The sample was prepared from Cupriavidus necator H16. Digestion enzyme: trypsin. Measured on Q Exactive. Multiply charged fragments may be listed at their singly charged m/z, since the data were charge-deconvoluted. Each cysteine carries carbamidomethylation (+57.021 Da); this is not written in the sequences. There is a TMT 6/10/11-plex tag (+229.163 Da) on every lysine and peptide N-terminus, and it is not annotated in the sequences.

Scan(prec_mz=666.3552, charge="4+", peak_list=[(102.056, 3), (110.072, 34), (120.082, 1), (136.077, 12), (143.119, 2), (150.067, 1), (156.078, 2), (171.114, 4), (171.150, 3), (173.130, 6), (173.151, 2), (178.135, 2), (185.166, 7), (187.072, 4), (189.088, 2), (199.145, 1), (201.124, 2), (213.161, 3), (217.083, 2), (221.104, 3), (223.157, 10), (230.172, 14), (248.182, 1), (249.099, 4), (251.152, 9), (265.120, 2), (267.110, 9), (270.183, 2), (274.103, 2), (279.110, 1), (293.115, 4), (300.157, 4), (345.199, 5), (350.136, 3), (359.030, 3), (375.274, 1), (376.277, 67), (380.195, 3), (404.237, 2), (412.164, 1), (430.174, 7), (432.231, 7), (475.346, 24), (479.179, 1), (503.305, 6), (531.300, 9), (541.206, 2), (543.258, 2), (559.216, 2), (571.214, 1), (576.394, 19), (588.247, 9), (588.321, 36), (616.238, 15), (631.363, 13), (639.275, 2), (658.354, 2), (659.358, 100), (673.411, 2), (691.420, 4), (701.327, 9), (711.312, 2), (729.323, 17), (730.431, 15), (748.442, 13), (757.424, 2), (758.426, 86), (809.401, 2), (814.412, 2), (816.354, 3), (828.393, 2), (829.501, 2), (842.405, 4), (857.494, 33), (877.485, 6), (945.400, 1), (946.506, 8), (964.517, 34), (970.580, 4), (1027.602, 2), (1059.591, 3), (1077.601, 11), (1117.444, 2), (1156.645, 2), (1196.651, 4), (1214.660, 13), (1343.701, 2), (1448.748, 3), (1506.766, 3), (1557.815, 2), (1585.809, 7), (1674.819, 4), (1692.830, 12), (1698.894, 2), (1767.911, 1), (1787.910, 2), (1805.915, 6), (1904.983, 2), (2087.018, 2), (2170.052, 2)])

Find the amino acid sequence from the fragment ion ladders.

The precursor ion at m/z 666.3552 carries charge 4+, so its neutral mass is 2661.392 Da.

y fragments, read from the C-terminus, starting with one water and one proton (19.018):
y1 376.277: +357.259 = K(+229.16)
y2 475.346: +99.069 = V
y3 576.394: +101.048 = T
y4 691.420: +115.026 = D
y5 748.442: +57.022 = G
y6 877.485: +129.043 = E
y7 964.517: +87.032 = S
y8 1077.601: +113.084 = L/I
y9 1214.660: +137.059 = H
y10 1343.701: +129.041 = E
y11 1506.766: +163.065 = Y
y? 1692.830: +186.064 = a mass that would fit W, or A + D, or E + G
y? 1805.915: +113.085 = L/I
y? 1904.983: +99.068 = V
Intact peptide (MH+) less the final y ion: 757.42 = residues left unassigned

From a start of one proton (1.007), the b ions read from the N-terminal end:
b1 345.199: +344.192 = D with the terminal +229.16
b2 432.231: +87.032 = S
b3 531.300: +99.069 = V
b4 588.321: +57.021 = G
b5 659.358: +71.037 = A
b6 758.426: +99.068 = V
b7 857.494: +99.068 = V
b8 970.580: +113.086 = L/I
b9 1027.602: +57.022 = G
b10 1156.645: +129.043 = E
b12 1448.748: +292.103 = a mass that would fit E + Y
b13 1585.809: +137.061 = H
b14 1698.894: +113.085 = L/I
b? 2087.018: +388.124 = residues left unassigned
Mass difference, last b ion to MH+ minus H2O: 557.37 = residues left unassigned

DSVGAVVLGEYEHISEGDTVK is the matched peptide, and its calculated mass is 2661.390 Da. The masses do not tell L from I, so that choice is not read from the ladders.

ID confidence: 0.99
Peak assignments: 376.277 y1 | 475.346 y2 | 576.394 y3 | 691.420 y4 | 748.442 y5 | 877.485 y6 | 964.517 y7 | 1077.601 y8 | 1214.660 y9 | 1343.701 y10 | 1506.766 y11 | 1692.830 y13 | 1805.915 y14 | 1904.983 y15 | 345.199 b1 | 432.231 b2 | 531.300 b3 | 588.321 b4 | 659.358 b5 | 758.426 b6 | 857.494 b7 | 970.580 b8 | 1027.602 b9 | 1156.645 b10 | 1448.748 b12 | 1585.809 b13 | 1698.894 b14 | 2087.018 b18 | 673.411 y4-H2O | 730.431 y5-H2O | 946.506 y7-H2O | 1059.591 y8-H2O | 1196.651 y9-H2O | 809.401 y12-H2O++ | 1674.819 y13-H2O | 1787.910 y14-H2O | 1767.911 b15-H2O | 2170.052 b19-H2O | 404.237 a2 | 503.305 a3 | 631.363 a5 | 829.501 a7 | 1557.815 a13 | 143.119 internal-AV-CO | 171.114 internal-AV | 171.150 internal-VV-CO | 173.130 internal-IS-CO | 185.166 internal-VL-CO | 187.072 internal-GE | 189.088 internal-SE-CO | 199.145 internal-VV | 201.124 internal-IS | 213.161 internal-VL | 217.083 internal-SE | 223.157 internal-HI-CO | 249.099 internal-EH-H2O | 251.152 internal-HI | 265.120 internal-EY-CO | 267.110 internal-EH | 270.183 internal-AVV | 274.103 internal-SEG | 293.115 internal-EY | 300.157 internal-LGE | 350.136 internal-GEY | 380.195 internal-EHI | 412.164 internal-YEH-H2O | 430.174 internal-YEH | 479.179 internal-GEYE | 543.258 internal-YEHI | 559.216 internal-EYEH | 102.056 imm E | 110.072 imm H | 136.077 imm Y | 230.172 intact tag